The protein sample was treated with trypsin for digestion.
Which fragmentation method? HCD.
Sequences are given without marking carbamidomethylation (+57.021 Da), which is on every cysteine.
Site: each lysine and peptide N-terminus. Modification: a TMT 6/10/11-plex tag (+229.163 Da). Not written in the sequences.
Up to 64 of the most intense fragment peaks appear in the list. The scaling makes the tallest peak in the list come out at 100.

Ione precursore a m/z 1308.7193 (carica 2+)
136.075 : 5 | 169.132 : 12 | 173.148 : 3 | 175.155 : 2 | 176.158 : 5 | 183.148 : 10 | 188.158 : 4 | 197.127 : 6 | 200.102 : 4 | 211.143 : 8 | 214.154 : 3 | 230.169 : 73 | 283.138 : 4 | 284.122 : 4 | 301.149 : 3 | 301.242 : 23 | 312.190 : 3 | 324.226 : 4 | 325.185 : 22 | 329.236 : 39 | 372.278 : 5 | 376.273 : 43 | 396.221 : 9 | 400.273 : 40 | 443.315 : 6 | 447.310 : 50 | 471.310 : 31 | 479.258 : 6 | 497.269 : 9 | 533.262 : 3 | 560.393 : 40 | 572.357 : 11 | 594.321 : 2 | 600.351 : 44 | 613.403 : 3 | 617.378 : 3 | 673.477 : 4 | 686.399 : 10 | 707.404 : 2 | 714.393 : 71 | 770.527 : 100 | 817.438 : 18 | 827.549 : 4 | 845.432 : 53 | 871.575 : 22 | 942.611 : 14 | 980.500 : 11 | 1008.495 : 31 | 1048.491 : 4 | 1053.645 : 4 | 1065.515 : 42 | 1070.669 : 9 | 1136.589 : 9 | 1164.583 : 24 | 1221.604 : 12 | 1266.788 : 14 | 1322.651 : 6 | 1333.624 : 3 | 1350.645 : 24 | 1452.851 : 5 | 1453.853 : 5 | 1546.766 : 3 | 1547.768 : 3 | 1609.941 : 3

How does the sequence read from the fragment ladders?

The precursor's neutral mass is 2615.424 Da, given m/z 1308.7193 and charge 2+.

y series, read from the C-terminus, starting from water plus a proton (19.018):
y1 376.273: +357.255 = K(+229.16)
y2 447.310: +71.037 = A
y3 560.393: +113.083 = L/I
y4 673.477: +113.084 = L/I
y5 770.527: +97.050 = P
y6 871.575: +101.048 = T
y7 942.611: +71.036 = A
y8 1070.669: +128.058 = Q
y10 1266.788: +196.119 = possibly P + V (order not shown)
y? 1452.851: +186.063 = possibly W, or A + D, or E + G (order not shown)
Whole peptide (MH+) minus the last y ion: 1163.58 = residues not identified by this step

Series: b; read from: N-terminus; start: a proton (1.007):
b1 329.236: +328.229 = V with the terminal +229.16
b2 400.273: +71.037 = A
b3 471.310: +71.037 = A
b4 600.351: +129.041 = E
b5 714.393: +114.042 = N
b6 845.432: +131.039 = M
b7 1008.495: +163.063 = Y
b8 1065.515: +57.020 = G
b9 1164.583: +99.068 = V
b10 1221.604: +57.021 = G
b11 1350.645: +129.041 = E
b13 1546.766: +196.121 = possibly P + V (order not shown)

These singly charged ions give only part of the sequence: VAAENMYGVGE<gap 196.121>QATPLLAK. I and L are not distinguished.

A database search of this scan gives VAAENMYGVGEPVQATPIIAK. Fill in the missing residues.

The gap of 196.121 is PV, calculated 196.121.
The whole peptide comes to 2615.440 Da, against 2615.424 measured.

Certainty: very strong
Fragment annotation: y_5 = 770.527, cleaved tag = 230.169, b_5 = 714.393, b_6 = 845.432, y_2 = 447.310, b_4 = 600.351, y_1 = 376.273, b_8 = 1065.515, b_2 = 400.273, y_3 = 560.393, b_1 = 329.236, b_3 = 471.310, b_7 = 1008.495, b_11 = 1350.645, b_9 = 1164.583, a_1 = 301.242, int. PVQ = 325.185, y_6 = 871.575, a_6 = 817.438, y_10 = 1266.788, y_7 = 942.611, b_10 = 1221.604, int. PV-28 = 169.132, a_7 = 980.500, a_4 = 572.357, a_5 = 686.399, int. PI-28 = 183.148, int. PVQAT = 497.269, int. PVQA = 396.221, a_9 = 1136.589, y_8 = 1070.669, int. PI = 211.143, a_3 = 443.315, a_11 = 1322.651, int. PV = 197.127, a_2 = 372.278, y_12 M+1 = 1453.853, y_12 = 1452.851, immonium Y = 136.075, int. GEP = 284.122, int. PII = 324.226, int. QAT-18 = 283.138, b_8-17 = 1048.491, y_8-17 = 1053.645, y_4 = 673.477, int. QA = 200.102, int. QAT = 301.149, b_13 M+1 = 1547.768, b_11-17 = 1333.624, int. TPI = 312.190, b_13 = 1546.766, int. PVQATP = 594.321